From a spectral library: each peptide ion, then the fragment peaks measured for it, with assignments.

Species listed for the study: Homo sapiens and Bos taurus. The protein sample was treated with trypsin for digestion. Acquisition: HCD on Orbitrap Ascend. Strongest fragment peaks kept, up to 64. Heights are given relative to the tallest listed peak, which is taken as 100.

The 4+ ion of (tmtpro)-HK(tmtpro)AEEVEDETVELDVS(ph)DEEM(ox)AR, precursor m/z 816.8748
(173.127,12) (int(TV-CO))
(175.118,21) (y1)
(197.127,8)
(201.122,11) (int(TV))
(213.085,9)
(229.116,18) (int(EV))
(230.169,17)
(246.154,13) (y2)
(305.212,13) (tag ion)
(328.110,9)
(329.191,8) (y3-CH4SO)
(393.187,12) (y3)
(401.900,22) (b5^3+)
(437.788,10) (b2^2+)
(442.268,11) (b1)
(451.317,13)
(458.233,9) (y4-CH4SO)
(467.695,9) (y8-H3PO4^2+)
(473.305,9) (b3^2+)
(477.938,19) (b7^3+)
(516.279,46) (b8^3+)
(522.229,11) (y4)
(537.827,26) (b4^2+)
(559.294,37) (b9^3+)
(586.972,95)
(588.352,8)
(592.975,23) (b10^3+)
(602.348,56) (b5^2+)
(619.997,9)
(637.886,10)
(651.273,22) (y5)
(651.881,50) (b6^2+)
(669.011,10) (b12^3+)
(716.401,57) (b7^2+)
(766.300,11) (y6)
(771.322,25)
(773.915,63) (b8^2+)
(778.745,10)
(784.085,13)
(784.422,42)
(792.425,11)
(835.319,34) (y7-H3PO4)
(838.437,55) (b9^2+)
(863.311,10)
(866.951,11)
(870.388,25)
(879.954,100) (b10-H2O^2+)
(888.959,64) (b10^2+)
(929.487,21) (b11-H2O^2+)
(933.293,27) (y7)
(934.390,33) (y8-H3PO4)
(938.494,15) (b11^2+)
(985.413,34)
(1003.013,49) (b12^2+)
(1049.412,47) (y9-H3PO4)
(1059.561,10) (b13^2+)
(1098.483,16)
(1117.067,17) (b14^2+)
(1147.389,16) (y9)
(1162.493,22) (y10-H3PO4)
(1227.541,12)
(1273.521,11)
(1291.534,20) (y11-H3PO4)
(1391.717,11)
Reliability: 99%

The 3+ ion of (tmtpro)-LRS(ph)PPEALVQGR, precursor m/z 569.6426
(158.091,8) (y1-NH3)
(175.117,19) (y1)
(197.126,4)
(198.133,6)
(227.101,5) (int(PE))
(230.169,4)
(232.138,5) (y2)
(287.701,23) (b2^2+)
(296.706,7)
(298.137,4) (int(PEA))
(305.212,6) (tag ion)
(308.214,8)
(317.219,8)
(322.211,82) (b3-H3PO4^2+)
(331.216,5)
(348.227,14)
(353.179,5)
(357.202,25)
(360.195,7) (y3)
(363.165,6)
(371.199,67) (b3^2+)
(418.296,10) (b1)
(420.184,11)
(435.243,9) (y8^2+)
(435.322,4)
(459.263,9) (y4)
(483.767,31) (y9^2+)
(487.297,9)
(488.299,12)
(504.273,22)
(508.271,5) (int(PPEAL))
(530.982,6)
(532.772,5) (b6^2+)
(536.984,61) (precursor-H3PO4^3+)
(537.318,100) (precursor-H3PO4^3+ M+1)
(542.987,49)
(543.321,75)
(563.641,5) (precursor-H2O^3+)
(564.307,6)
(572.344,7) (y5)
(603.341,7)
(626.394,5)
(643.414,25) (b3-H3PO4)
(660.362,10)
(718.405,6)
(718.904,11)
(726.915,13)
(727.413,49)
(735.916,10)
(736.419,26)
(736.920,27)
(741.406,5)
(750.917,4)
(754.416,5) (y7-H2O)
(767.394,5)
(767.891,6)
(772.423,9) (y7)
(776.402,11)
(776.903,18)
(869.476,20) (y8)
(949.509,7) (y9-NH3)
(966.528,93) (y9)
(1035.548,4) (y10-H3PO4)
(1036.553,5) (y10-H3PO4 M+1)
Reliability: 99%